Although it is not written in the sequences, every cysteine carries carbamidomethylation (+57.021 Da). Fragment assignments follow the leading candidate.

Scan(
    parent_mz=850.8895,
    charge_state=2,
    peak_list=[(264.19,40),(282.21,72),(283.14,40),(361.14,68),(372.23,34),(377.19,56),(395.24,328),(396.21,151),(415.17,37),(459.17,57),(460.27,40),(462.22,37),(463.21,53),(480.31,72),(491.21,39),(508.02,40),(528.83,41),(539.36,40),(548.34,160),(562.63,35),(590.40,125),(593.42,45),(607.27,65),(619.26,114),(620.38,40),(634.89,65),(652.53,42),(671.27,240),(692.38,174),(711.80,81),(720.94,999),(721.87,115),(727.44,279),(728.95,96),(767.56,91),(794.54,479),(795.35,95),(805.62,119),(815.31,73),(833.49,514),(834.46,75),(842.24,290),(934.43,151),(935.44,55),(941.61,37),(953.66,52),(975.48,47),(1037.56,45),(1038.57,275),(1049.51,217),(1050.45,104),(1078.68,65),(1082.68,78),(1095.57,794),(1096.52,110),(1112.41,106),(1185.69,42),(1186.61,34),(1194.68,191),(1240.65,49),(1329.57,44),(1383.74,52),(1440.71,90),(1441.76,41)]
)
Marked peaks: 372.23 = y3, 459.17 = y4, 619.26 = y5, 934.43 = y7, 1049.51 = y8, 1185.69 = y9, 593.42 = y9(2+), 1383.74 = y11, 692.38 = y11(2+), 1440.71 = y12, 720.94 = y12(2+), 794.54 = y13(2+), 415.17 = b4, 652.53 = b6, 767.56 = b7, 953.66 = b8, 1082.68 = b9, 1329.57 = b11, 842.24 = parent-H2O(2+), 620.38 = y5 iso1, 1050.45 = y8 iso1, 1186.61 = y9 iso1, 1441.76 = y12 iso1
Proposed sequence: IFGPTK[Label:13C(6)15N(2)]DWECSCGK[Label:13C(6)15N(2)] (0.99)
PTMs: a heavy SILAC label on K6 and a heavy SILAC label on K14; Mass error: -1.4 ppm; Explained intensity: 40%; Bonds covered: 11 of 13; Precursor neutral mass: 1699.764 Da; Residues the ladder does not order: C12-K14

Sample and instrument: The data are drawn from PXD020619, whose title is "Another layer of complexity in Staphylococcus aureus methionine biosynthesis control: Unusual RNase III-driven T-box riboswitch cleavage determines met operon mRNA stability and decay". The sample is from Staphylococcus aureus subsp. aureus str. Newman. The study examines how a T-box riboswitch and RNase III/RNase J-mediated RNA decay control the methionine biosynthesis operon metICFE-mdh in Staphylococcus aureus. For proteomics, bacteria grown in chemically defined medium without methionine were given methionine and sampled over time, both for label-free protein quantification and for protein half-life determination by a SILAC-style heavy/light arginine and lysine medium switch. Sample details: strain: Newman; material: cells; medium: chemically defined medium without methionine; treatment: methionine addition after methionine deprivation; dose: 10 mM methionine. For digestion, trypsin was used. The fragment scans are low resolution (about ±0.5 m/z).